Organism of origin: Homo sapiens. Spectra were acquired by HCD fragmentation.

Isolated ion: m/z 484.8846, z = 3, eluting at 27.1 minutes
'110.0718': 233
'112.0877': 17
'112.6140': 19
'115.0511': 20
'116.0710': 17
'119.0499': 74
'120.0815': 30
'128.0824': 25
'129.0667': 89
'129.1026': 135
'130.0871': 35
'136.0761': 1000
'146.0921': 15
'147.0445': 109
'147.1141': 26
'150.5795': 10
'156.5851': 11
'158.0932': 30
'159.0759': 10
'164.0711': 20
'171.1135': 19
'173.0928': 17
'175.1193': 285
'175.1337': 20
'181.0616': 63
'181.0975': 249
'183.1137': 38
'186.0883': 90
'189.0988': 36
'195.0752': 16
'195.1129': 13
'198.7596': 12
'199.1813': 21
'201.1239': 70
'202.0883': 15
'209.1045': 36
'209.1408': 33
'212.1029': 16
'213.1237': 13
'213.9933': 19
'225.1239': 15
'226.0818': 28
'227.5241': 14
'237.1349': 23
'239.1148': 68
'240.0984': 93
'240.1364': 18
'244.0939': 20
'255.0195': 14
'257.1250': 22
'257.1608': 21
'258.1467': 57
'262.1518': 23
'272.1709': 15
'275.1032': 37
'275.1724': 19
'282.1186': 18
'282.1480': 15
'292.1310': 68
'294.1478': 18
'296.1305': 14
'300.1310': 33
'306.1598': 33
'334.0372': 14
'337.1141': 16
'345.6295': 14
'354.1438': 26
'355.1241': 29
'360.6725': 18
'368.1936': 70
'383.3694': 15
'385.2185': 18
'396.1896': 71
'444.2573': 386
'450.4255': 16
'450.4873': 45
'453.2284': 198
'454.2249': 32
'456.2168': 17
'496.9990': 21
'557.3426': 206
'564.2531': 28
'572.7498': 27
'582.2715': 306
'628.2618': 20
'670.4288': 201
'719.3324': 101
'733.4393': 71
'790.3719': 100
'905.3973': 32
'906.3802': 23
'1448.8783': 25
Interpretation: YQQQDAHEFMR
Chance of being right: 99%
Runners-up: none in contention
Mods: none
Monoisotopic mass: 1451.6252 Da
Mass error: +4.7 ppm
Protein: Ubiquitin carboxyl-terminal hydrolase 3 (USP3, Q9Y6I4)
Order not shown by the fragments: Y1-Q2
Peak identities: 110.07 imm. H, 112.09 imm. R-NH3, 120.08 imm. F, 136.08 imm. Y, 158.09 y1-NH3, 175.12 y1, 209.10 int(AH), 244.09 int(QD), 257.13 int(QQ), 275.10 b2-NH3, 292.13 b2, 306.16 y2, 453.23 y3, 572.75 y9-NH3^2+, 582.27 y4, 719.33 y5, 790.37 y6, 905.40 y7